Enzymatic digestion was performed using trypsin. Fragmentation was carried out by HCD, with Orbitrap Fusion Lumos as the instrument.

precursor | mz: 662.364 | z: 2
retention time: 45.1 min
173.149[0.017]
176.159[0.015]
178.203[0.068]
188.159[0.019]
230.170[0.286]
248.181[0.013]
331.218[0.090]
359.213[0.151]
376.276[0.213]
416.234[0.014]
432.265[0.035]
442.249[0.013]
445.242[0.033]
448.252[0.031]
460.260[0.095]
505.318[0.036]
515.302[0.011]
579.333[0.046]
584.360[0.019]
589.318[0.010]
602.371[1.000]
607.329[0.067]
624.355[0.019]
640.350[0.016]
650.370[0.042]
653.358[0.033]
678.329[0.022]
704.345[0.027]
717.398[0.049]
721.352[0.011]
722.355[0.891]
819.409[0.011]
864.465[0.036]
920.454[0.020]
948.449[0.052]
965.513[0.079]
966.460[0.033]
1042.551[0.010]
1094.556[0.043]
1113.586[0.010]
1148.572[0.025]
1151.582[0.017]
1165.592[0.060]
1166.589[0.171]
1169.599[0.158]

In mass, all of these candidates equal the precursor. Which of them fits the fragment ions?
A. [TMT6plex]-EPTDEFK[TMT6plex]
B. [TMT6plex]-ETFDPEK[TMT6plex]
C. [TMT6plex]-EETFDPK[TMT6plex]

B, i.e. [TMT6plex]-ETFDPEK[TMT6plex].

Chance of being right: 0.99
Explained peaks: 230.170 (tag ion); 331.218 (a1); 359.213 (b1); 376.276 (y1); 432.265 (a2); 442.249 (b2-H2O); 460.260 (b2); 505.318 (y2); 579.333 (a3); 584.360 (y3-H2O); 589.318 (b3-H2O); 602.371 (y3); 607.329 (b3); 653.358 (precursor-H2O^2+); 704.345 (b4-H2O); 717.398 (y4); 722.355 (b4); 819.409 (b5); 864.465 (y5); 920.454 (a6); 948.449 (b6); 965.513 (y6)